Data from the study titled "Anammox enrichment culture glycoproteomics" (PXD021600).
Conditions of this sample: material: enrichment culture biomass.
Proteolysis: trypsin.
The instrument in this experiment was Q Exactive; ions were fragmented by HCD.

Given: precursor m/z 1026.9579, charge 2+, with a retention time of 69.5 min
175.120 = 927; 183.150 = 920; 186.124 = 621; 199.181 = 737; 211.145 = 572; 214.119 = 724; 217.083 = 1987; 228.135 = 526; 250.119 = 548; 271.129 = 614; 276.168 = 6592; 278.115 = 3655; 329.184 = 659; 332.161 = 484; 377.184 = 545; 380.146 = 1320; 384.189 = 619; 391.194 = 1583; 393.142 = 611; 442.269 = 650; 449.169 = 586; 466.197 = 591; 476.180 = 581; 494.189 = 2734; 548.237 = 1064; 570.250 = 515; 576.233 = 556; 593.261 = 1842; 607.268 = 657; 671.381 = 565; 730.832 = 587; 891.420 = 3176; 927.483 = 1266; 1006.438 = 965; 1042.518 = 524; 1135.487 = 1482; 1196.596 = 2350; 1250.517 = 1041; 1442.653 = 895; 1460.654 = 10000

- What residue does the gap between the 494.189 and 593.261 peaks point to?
  Gap: 99.072 | Match: valine (V) | Residue mass: 99.068

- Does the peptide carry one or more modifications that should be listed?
  Modifications to report: none.

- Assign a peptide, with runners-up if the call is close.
  TDYNVPLDEDGNITDDTR
Reliability: very strong, 99%

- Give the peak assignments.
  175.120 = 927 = y1; 183.150 = 920 = int PL-CO; 186.124 = 621 = int NV-CO; 199.181 = 737 = n/a; 211.145 = 572 = int PL; 214.119 = 724 = int NV; 217.083 = 1987 = b2; 228.135 = 526 = int NI; 250.119 = 548 = int YN-CO; 271.129 = 614 = n/a; 276.168 = 6592 = y2; 278.115 = 3655 = int YN; 329.184 = 659 = int NIT; 332.161 = 484 = n/a; 377.184 = 545 = int YNV; 380.146 = 1320 = b3; 384.189 = 619 = n/a; 391.194 = 1583 = y3; 393.142 = 611 = int DYN; 442.269 = 650 = n/a; 449.169 = 586 = n/a; 466.197 = 591 = a4; 476.180 = 581 = b4-H2O; 494.189 = 2734 = b4; 548.237 = 1064 = n/a; 570.250 = 515 = n/a; 576.233 = 556 = b5-NH3; 593.261 = 1842 = b5; 607.268 = 657 = y5; 671.381 = 565 = n/a; 730.832 = 587 = y13^2; 891.420 = 3176 = y8; 927.483 = 1266 = n/a; 1006.438 = 965 = y9; 1042.518 = 524 = n/a; 1135.487 = 1482 = y10; 1196.596 = 2350 = n/a; 1250.517 = 1041 = y11; 1442.653 = 895 = y13-H2O; 1460.654 = 10000 = y13

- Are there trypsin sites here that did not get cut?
  No site was missed.

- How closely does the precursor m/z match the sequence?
  With a calculated m/z of 1026.9533, the error comes to +4.5 ppm.

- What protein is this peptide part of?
  Phosphoglycerate kinase (Pgk, Q1PZ80, Kuenenia stuttgartiensis), residues 20 to 37.